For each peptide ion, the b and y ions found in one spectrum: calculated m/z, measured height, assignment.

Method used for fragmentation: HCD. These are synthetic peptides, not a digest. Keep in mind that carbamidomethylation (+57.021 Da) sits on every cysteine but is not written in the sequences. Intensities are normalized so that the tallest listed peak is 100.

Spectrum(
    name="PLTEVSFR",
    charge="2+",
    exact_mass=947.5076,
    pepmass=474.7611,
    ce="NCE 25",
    masses=np.array([175.119,211.144,312.192,322.187,369.693,409.219,426.235,441.234,508.288,540.303,627.335,637.330,738.378,851.462]),
    heights=np.array([2,30,7,1,1,8,1,4,11,2,1,15,100,25]),
    annotation=["y1","b2","b3","y2","y6++","y3","y7++","b4","y4","b5","b6","y5","y6","y7"]
)

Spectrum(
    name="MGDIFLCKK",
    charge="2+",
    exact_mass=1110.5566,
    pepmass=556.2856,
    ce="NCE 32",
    masses=np.array([147.113,189.069,275.208,304.096,348.199,404.741,417.180,435.238,462.255,490.765,548.323,564.249,695.391,808.475,923.502,980.523]),
    heights=np.array([44,21,14,100,4,14,8,38,19,54,39,4,96,30,26,85]),
    annotation=["y1","b2","y2","b3","y5++","y6++","b4","y3","y7++","y8++","y4","b5","y5","y6","y7","y8"]
)

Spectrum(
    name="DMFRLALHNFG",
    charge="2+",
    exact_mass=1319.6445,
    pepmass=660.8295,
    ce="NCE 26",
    masses=np.array([223.108,337.151,474.210,492.758,537.796,549.779,587.294,603.316,623.313,663.328,734.365,847.449,984.508,1074.584]),
    heights=np.array([5,8,16,32,6,100,7,17,52,4,12,33,19,3]),
    annotation=["y2","y3","y4","b8++","y9++","b9++","y5","y10++","b10++","b5","b6","b7","b8","y9"]
)

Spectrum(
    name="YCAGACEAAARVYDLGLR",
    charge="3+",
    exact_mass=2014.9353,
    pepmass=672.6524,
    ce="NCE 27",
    masses=np.array([175.119,324.101,395.138,458.309,523.197,602.844,667.365,747.380,782.899,811.409,846.928,926.943]),
    heights=np.array([3,19,3,10,1,3,4,14,8,42,100,15]),
    annotation=["y1","b2","b3","y4","b5","y11++","y12++","y13++","y14++","y15++","y16++","y17++"]
)

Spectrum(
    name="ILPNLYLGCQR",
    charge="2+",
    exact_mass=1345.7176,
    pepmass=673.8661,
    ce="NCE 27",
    masses=np.array([175.119,227.175,303.178,324.228,398.692,438.271,455.234,463.208,512.256,520.230,551.355,560.782,617.324,633.314,714.419,796.377,827.503,909.461,1023.504,1120.557,1233.641]),
    heights=np.array([1,6,1,1,1,1,1,1,1,11,1,100,5,10,1,12,1,6,4,16,1]),
    annotation=["y1","b2","y2","b3","y6++","b4","y7++","y3","y8++","y4","b5","y9++","y10++","y5","b6","y6","b7","y7","y8","y9","y10"]
)

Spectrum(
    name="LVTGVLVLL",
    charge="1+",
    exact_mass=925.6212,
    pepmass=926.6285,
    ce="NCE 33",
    masses=np.array([213.160,245.186,314.207,371.229,470.297,583.381]),
    heights=np.array([40,13,9,87,100,65]),
    annotation=["b2","y2","b3","b4","b5","b6"]
)

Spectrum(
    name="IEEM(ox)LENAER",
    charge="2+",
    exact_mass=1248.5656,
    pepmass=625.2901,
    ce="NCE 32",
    masses=np.array([175.119,243.134,304.162,366.188,372.177,375.199,439.705,489.242,504.227,519.212,568.748,618.284,632.296,731.368,878.404,946.419,1007.446,1136.489]),
    heights=np.array([31,72,12,3,24,21,6,66,5,14,2,87,2,100,32,1,51,24]),
    annotation=["y1","b2","y2","y6++","b3","y3","y7++","y4","y8++","b4","y9++","y5","b5","y6","y7","b8","y8","y9"]
)

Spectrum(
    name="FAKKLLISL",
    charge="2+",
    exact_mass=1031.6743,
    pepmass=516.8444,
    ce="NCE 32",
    masses=np.array([132.102,219.113,219.134,332.218,347.208,351.239,407.781,443.310,451.297,475.303,588.387,686.481,701.471,814.555,814.576,885.613,901.587]),
    heights=np.array([31,17,100,5,3,7,21,11,16,9,18,15,43,71,71,9,9]),
    annotation=["y1","b2","y2","y3","b3","b6++","b7++","y8++","b8++","b4","b5","y6","b6","b7","y7","y8","b8"]
)

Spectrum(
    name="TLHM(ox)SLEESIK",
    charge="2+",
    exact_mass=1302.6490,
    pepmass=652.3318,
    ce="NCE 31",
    masses=np.array([147.113,215.139,260.197,347.229,352.198,476.271,479.221,499.233,522.737,545.266,586.265,601.808,605.314,699.349,718.398,805.430,828.392,952.466,957.435,1044.467,1089.525,1157.551]),
    heights=np.array([17,3,6,9,29,6,1,5,1,100,2,5,3,3,5,26,4,23,5,4,10,1]),
    annotation=["y1","b2","y2","y3","b3","y4","b8++","b4","b9++","y9++","b5","y10++","y5","b6","y6","y7","b7","y8","b8","b9","y9","b10"]
)

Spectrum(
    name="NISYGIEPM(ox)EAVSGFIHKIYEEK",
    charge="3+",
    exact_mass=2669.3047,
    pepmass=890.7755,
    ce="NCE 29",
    masses=np.array([147.113,228.134,276.155,315.166,568.261,681.345,809.440,874.430,946.499,947.474,1011.996,1068.538,1097.048,1133.564,1178.580,1198.086,1222.096,1263.673,1350.705]),
    heights=np.array([15,71,12,24,24,17,20,14,14,100,17,12,18,18,22,10,27,20,22]),
    annotation=["y1","b2","y2","b3","y4","y5","y6","b8","y7","y16++","y17++","y18++","y19++","b20++","y20++","b21++","y21++","y10","y11"]
)

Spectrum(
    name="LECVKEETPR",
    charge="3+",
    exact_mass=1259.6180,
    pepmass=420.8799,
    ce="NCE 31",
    masses=np.array([175.119,243.134,272.172,373.219,380.203,403.165,429.738,502.262,509.753,543.760,574.274,631.305,759.400,858.468]),
    heights=np.array([11,18,19,16,19,6,12,25,100,3,79,54,50,13]),
    annotation=["y1","b2","y2","y3","y6++","b3","y7++","y4","y8++","b9++","y9++","y5","y6","y7"]
)

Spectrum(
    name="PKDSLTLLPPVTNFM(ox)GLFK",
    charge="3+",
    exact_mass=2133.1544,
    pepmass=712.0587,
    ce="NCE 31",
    masses=np.array([147.113,226.155,294.181,321.676,341.182,378.219,407.265,428.214,434.761,464.287,483.287,487.244,531.813,541.298,581.348,585.305,611.322,633.831,642.346,690.373,755.430,758.391,868.514,872.433,965.567,973.481,1072.550,1161.688,1169.602,1266.655]),
    heights=np.array([3,2,8,1,1,3,1,1,2,2,2,1,1,4,1,8,2,100,5,1,21,3,38,3,1,10,2,1,13,13]),
    annotation=["y1","b2","y2","b6++","b3","b7++","y3","b4","b8++","y4","b9++","y8++","b10++","b5","b11++","y10++","y5","y11++","b6","y12++","b7","y6","b8","y7","b9","y8","y9","b11","y10","y11"]
)

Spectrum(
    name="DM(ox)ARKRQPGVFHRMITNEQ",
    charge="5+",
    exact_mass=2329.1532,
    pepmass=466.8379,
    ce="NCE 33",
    masses=np.array([147.076,451.735,532.616,576.296,578.306,613.991,614.325,647.673,685.688]),
    heights=np.array([100,3,7,13,15,12,17,25,46]),
    annotation=["y1","b7++","b13+++","b14+++","b10++","b15+++","y15+++","b16+++","b17+++"]
)